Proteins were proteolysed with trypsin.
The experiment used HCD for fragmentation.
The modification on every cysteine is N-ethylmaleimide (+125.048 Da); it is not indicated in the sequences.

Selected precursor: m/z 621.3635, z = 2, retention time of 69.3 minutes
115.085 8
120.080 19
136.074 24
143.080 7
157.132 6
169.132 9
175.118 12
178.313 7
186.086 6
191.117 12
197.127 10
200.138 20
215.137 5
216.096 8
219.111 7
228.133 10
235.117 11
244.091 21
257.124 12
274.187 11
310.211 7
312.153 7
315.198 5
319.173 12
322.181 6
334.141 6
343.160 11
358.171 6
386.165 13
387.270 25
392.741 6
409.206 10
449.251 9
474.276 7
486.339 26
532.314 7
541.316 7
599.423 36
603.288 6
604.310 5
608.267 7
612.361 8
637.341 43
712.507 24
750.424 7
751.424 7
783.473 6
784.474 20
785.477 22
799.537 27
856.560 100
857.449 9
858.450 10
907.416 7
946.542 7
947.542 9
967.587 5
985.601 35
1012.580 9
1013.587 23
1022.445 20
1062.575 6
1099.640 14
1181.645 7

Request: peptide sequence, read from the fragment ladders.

In neutral form, the 2+ precursor at m/z 621.3635 has a mass of 1240.712 Da.

y series read C-terminus first; origin at water plus a proton (19.018):
y1 175.118: +156.100 = R
y2 274.187: +99.069 = V
y3 387.270: +113.083 = L/I
y4 486.339: +99.069 = V
y5 599.423: +113.084 = L/I
y6 712.507: +113.084 = L/I
y7 799.537: +87.030 = S
y8 856.560: +57.023 = G
y9 985.601: +129.041 = E
y10 1099.640: +114.039 = N
The gap from the last y ion to the whole peptide (MH+) is 142.08, which corresponds to possibly A + A

b ions read from the N-terminal end; the starting point is a proton (1.007):
b2 143.080: +142.073 = possibly A + A
b3 257.124: +114.044 = N
b4 386.165: +129.041 = E

Reading, N- to C-terminus: {142.073}NEGSLLVLVR (unresolved stretches are given as masses). I and L are not distinguished.

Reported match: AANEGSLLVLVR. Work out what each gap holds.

- AA: calculated 142.074, observed 142.073
The whole peptide comes to 1240.714 Da, against 1240.712 measured.

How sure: 0.99
Assignments: 175.118 = y1+ +R; 274.187 = y2+ +V; 387.270 = y3+ +L; 486.339 = y4+ +V; 599.423 = y5+ +L; 712.507 = y6+ +L; 799.537 = y7+ +S; 856.560 = y8+ +G; 985.601 = y9+ +E; 1099.640 = y10+ +N; 143.080 = b2+ +AA; 257.124 = b3+ +N; 386.165 = b4+ +E; 967.587 = y9-H2O+; 541.316 = y10-H2O++; 115.085 = a2+; 358.171 = a4+; 612.361 = parent-H2O++; 186.086 = int AN; 216.096 = int NE-CO; 244.091 = int NE